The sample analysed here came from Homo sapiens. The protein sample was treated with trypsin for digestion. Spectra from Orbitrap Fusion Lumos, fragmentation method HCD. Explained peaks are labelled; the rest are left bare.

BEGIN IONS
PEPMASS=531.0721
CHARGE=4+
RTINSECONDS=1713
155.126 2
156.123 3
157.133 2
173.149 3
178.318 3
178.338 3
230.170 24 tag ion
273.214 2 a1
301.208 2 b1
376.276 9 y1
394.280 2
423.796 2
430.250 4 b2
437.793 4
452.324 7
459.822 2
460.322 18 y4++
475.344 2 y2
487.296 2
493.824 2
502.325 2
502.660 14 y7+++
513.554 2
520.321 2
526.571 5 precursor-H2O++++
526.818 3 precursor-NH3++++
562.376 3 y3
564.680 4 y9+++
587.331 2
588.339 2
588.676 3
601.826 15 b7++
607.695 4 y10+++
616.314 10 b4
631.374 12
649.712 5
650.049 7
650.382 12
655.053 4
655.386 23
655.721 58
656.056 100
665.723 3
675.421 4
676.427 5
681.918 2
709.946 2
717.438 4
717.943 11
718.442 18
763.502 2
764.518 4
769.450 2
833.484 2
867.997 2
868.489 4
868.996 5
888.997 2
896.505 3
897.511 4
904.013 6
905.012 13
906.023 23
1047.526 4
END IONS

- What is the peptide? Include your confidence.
  [TMT6plex]-AEADK[TMT6plex]NDK[TMT6plex]SVK[TMT6plex] (confidence 99%)

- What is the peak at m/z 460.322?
  That peak, m/z 460.322, is y4++: the last 4 residues (KSVK), charge 2+.

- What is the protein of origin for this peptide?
  Heat shock protein HSP 90-alpha (HSP90AA1, P07900), residues 650 to 660.